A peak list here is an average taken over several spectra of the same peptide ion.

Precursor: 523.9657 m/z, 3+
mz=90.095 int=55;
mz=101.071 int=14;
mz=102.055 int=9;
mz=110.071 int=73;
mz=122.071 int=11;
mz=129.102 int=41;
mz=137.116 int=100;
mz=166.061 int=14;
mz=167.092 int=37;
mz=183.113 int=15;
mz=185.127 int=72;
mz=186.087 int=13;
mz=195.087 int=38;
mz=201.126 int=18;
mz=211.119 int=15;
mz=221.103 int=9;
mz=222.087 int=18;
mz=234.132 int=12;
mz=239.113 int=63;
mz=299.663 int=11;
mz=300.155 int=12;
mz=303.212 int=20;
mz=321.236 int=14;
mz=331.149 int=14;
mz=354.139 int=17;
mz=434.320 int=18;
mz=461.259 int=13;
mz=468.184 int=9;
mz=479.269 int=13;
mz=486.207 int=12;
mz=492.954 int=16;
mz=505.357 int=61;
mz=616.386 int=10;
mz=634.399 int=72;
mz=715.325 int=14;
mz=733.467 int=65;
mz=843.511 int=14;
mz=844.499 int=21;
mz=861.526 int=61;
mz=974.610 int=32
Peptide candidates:
1. THDNKLQVEAIK[+8.0142]R[+10.0083] [0.99]
Formula: C54[13C]12H114N16[15N]6O21
Theoretical neutral mass: 1568.8754 Da
Interpreted peaks:
y1	185.127
y2	321.236
y3	434.320
y4	505.357
y5	634.399
y6	733.467
y7	861.526
y8	974.610
b2	239.113
b3	354.139
b4	468.184
y5-H2O	616.386
y7-H2O	843.511
y7-NH3	844.499
b2-H2O	221.103
a2	211.119
internal VEA	300.155
immonium Q	101.071
immonium E	102.055
immonium H	110.071

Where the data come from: Sample from Escherichia coli. Fragmentation method: HCD.